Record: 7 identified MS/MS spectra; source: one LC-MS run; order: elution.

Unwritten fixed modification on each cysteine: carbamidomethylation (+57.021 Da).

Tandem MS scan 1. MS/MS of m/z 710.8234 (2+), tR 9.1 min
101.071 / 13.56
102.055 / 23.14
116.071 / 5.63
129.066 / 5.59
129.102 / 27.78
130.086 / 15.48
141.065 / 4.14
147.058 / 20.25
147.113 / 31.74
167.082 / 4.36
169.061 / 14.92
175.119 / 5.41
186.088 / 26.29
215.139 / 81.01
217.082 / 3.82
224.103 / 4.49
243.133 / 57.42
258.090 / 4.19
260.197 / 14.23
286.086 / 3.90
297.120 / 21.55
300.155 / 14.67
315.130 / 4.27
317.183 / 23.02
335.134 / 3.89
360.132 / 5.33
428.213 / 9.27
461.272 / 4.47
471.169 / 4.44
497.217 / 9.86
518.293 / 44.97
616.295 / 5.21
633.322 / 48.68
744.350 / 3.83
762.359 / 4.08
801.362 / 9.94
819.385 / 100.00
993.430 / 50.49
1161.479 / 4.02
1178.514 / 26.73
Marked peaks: 101.071 -> imm(Q) | 102.055 -> imm(E) | 129.102 -> a1 | 130.086 -> y1-NH3 | 147.113 -> y1 | 186.088 -> int. GQ | 260.197 -> y2 | 297.120 -> int. EGQ-H2O | 315.130 -> int. EGQ | 461.272 -> y4 | 518.293 -> y5 | 616.295 -> y6-NH3 | 633.322 -> y6 | 744.350 -> y7-H2O | 762.359 -> y7 | 819.385 -> y8
Leading candidate: [Carbamyl]-LEGQMGEDGNSIK (0.99)
Backbone bonds with an ion: 7 of 12; Protein: Neural cell adhesion molecule 1 (NCAM1, P13591); Taxon: Homo sapiens

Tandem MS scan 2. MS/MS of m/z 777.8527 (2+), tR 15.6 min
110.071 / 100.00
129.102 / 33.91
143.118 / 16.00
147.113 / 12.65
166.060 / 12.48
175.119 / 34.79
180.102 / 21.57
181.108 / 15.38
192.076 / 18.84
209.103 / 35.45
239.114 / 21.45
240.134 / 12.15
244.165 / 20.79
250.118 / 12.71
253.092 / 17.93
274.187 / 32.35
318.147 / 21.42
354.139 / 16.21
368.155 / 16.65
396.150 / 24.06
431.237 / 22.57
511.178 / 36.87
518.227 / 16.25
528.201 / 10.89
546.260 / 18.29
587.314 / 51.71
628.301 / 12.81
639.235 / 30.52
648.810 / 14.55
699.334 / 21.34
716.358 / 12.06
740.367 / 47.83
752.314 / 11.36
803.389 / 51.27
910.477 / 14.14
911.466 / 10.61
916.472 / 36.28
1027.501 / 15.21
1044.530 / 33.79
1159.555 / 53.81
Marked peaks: 110.071 -> imm(H) | 175.119 -> y1 | 239.114 -> int. TH | 253.092 -> int. HD | 274.187 -> y2 | 354.139 -> int. THD | 368.155 -> a3 | 396.150 -> b3 | 511.178 -> b4 | 587.314 -> y5 | 639.235 -> b5 | 648.810 -> y11 2+ | 699.334 -> y12 2+ | 716.358 -> y6 | 752.314 -> b6 | 803.389 -> y7 | 916.472 -> y8 | 1027.501 -> y9-NH3 | 1044.530 -> y9 | 1159.555 -> y10
Leading candidate: [Acetyl]-DTHDQLSEPSEVR (0.99)
Backbone bonds with an ion: 10 of 12; Protein: Plectin (PLEC, Q15149); Taxon: Homo sapiens

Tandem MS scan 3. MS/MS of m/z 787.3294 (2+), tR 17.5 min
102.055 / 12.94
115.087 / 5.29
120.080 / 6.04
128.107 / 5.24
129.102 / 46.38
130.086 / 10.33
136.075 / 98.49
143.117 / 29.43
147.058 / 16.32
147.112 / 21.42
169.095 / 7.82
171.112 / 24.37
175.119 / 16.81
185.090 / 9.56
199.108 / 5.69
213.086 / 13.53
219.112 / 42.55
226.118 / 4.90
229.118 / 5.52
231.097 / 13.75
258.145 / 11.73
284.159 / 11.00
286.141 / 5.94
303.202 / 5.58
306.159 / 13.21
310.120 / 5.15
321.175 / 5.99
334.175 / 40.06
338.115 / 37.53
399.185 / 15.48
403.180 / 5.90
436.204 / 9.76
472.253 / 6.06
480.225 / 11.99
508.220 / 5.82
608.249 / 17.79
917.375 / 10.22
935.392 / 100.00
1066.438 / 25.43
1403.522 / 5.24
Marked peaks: 102.055 -> imm(E) | 129.102 -> y1-H2O | 130.086 -> y1-NH3 | 136.075 -> imm(Y) | 147.112 -> y1 | 171.112 -> int. PT-CO | 199.108 -> int. PT | 213.086 -> int. TE-H2O | 231.097 -> int. TE | 321.175 -> y3 | 436.204 -> y4 | 480.225 -> a4 | 508.220 -> b4 | 608.249 -> y6 | 917.375 -> y9-H2O | 935.392 -> y9 | 1066.438 -> y10
Leading candidate: [Carbamyl]-AVYMMPTEGDDSSK (0.90)
Backbone bonds with an ion: 6 of 13; Protein: Ubiquitin carboxyl-terminal hydrolase 7 (USP7, Q93009); Taxon: Homo sapiens

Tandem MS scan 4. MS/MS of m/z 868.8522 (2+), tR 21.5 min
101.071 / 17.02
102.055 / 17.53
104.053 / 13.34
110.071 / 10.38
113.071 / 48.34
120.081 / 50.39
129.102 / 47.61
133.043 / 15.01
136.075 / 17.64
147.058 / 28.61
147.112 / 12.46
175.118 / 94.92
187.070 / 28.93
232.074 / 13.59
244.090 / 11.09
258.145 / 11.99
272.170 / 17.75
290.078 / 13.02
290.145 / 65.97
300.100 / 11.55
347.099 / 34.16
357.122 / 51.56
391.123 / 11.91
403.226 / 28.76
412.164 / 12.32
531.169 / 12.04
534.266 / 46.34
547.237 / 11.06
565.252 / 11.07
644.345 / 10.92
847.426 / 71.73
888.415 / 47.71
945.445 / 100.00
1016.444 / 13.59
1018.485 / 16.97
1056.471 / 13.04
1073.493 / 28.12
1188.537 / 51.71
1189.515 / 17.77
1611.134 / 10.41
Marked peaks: 101.071 -> imm(Q) | 102.055 -> imm(E) | 104.053 -> imm(M) | 175.118 -> y1 | 244.090 -> int. DQ | 290.145 -> y2 | 403.226 -> y3 | 531.169 -> b5-H2O | 534.266 -> y4 | 888.415 -> y7 | 945.445 -> y8 | 1056.471 -> y9-NH3 | 1073.493 -> y9 | 1188.537 -> y10
Leading candidate: [Carbamyl]-EGMGMDQGPQEMIDR (0.99)
Backbone bonds with an ion: 8 of 14; Protein: MAP kinase-activating death domain protein (MADD, Q8WXG6); Taxon: Homo sapiens

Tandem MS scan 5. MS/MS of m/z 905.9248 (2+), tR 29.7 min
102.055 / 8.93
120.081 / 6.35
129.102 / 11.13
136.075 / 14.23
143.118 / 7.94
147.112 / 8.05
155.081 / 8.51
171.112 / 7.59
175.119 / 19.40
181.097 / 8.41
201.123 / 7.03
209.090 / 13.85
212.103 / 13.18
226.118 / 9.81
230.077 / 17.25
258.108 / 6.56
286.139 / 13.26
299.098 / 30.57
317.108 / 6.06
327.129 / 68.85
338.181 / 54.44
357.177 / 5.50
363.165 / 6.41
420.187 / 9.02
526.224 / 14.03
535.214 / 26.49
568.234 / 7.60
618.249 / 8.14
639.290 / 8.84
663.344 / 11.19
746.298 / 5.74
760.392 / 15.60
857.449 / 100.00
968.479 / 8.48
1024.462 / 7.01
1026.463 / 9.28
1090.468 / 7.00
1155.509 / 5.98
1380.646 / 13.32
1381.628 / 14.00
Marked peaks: 136.075 -> imm(Y) | 155.081 -> int. PG | 175.119 -> y1 | 181.097 -> a2 | 209.090 -> b2 | 212.103 -> int. PGG | 226.118 -> int. QP | 230.077 -> int. GGD | 327.129 -> int. PGGD | 338.181 -> y2 | 363.165 -> b4 | 420.187 -> b5 | 535.214 -> b6 | 618.249 -> int. PGGDYQ | 663.344 -> y5 | 760.392 -> y6 | 857.449 -> y7 | 968.479 -> y8-NH3
Leading candidate: [Gln->pyro-Glu]-QPPGGDYQQPPPLDYR (0.99)
Backbone bonds with an ion: 9 of 15; Protein: Membrane-associated guanylate kinase, WW and PDZ domain-containing protein 2 (MAGI2, Q86UL8); Taxon: Homo sapiens

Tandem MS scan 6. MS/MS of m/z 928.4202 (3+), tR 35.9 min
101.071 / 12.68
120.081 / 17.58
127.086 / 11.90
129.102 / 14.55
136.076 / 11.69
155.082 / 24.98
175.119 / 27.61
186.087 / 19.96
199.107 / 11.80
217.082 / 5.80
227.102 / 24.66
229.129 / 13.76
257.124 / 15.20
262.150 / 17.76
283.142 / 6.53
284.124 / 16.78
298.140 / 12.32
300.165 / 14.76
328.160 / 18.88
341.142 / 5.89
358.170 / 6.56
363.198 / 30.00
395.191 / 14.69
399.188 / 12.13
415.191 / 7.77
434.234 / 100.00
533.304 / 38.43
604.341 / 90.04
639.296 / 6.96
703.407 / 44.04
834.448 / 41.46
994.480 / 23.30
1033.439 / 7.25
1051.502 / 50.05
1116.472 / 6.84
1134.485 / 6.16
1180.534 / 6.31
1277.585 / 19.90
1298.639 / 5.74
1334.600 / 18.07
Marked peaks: 101.071 -> a2 | 127.086 -> int. GP-CO | 155.082 -> int. GP | 175.119 -> y1 | 186.087 -> b3 | 199.107 -> int. PE-CO | 217.082 -> int. TD | 227.102 -> int. PE | 229.129 -> a4 | 257.124 -> b4 | 262.150 -> y2 | 284.124 -> int. GPE | 300.165 -> a5 | 328.160 -> b5 | 341.142 -> int. GPEG | 363.198 -> y3 | 415.191 -> b6 | 434.234 -> y4 | 533.304 -> y5 | 604.341 -> y6 | 639.296 -> y12 2+ | 703.407 -> y7 | 834.448 -> y8 | 994.480 -> y9 | 1033.439 -> b12 | 1051.502 -> y10 | 1116.472 -> b13-H2O | 1134.485 -> b13 | 1180.534 -> y11 | 1277.585 -> y12 | 1334.600 -> b15
Leading candidate: GAGAASSTDSLDTLSN[Deamidated]GPEGCMVAVATSR (0.99)
Backbone bonds with an ion: 19 of 28; Protein: Neurofilament heavy polypeptide (NEFH, P12036); Taxon: Homo sapiens

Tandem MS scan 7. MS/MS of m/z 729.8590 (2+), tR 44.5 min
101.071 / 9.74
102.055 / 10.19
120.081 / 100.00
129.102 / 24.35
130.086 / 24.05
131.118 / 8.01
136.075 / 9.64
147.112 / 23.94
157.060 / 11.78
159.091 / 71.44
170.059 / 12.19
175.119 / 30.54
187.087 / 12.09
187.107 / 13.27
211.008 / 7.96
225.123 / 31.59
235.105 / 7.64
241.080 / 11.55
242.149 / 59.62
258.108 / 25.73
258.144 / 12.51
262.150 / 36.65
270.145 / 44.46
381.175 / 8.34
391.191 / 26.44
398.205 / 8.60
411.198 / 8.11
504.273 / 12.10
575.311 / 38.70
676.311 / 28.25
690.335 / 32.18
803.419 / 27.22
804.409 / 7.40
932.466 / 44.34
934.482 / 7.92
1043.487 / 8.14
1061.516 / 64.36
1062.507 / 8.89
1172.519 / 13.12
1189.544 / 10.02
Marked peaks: 101.071 -> imm(Q) | 102.055 -> imm(E) | 157.060 -> b1 | 175.119 -> y1 | 242.149 -> a2 | 258.108 -> int. QE | 262.150 -> y2 | 270.145 -> b2 | 381.175 -> b3-NH3 | 391.191 -> y3 | 398.205 -> b3 | 504.273 -> y4 | 575.311 -> y5 | 690.335 -> y6 | 803.419 -> y7 | 932.466 -> y8 | 1043.487 -> y9-H2O | 1061.516 -> y9
Leading candidate: [Acetyl]-NLQEEIDALESR (0.99)
Backbone bonds with an ion: 11 of 11; Protein: Prefoldin subunit 4 (PFDN4, Q9NQP4); Taxon: Homo sapiens

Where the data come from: The material is from Homo sapiens. Post-mortem brain tissue from a person with dementia was separated by ultracentrifugation into soluble and aggregated (amyloidal plaque) protein fractions to profile their proteomes and protein deamidation. Tryptic peptides of each preparation were fractionated by ERLIC and each fraction analysed by LC-MS/MS. Sample details: run type: fraction series; material: post-mortem brain tissue; clinical group: dementia; fraction: ERLIC fraction 14. The peptides result from digestion with trypsin. Method used for fragmentation: HCD.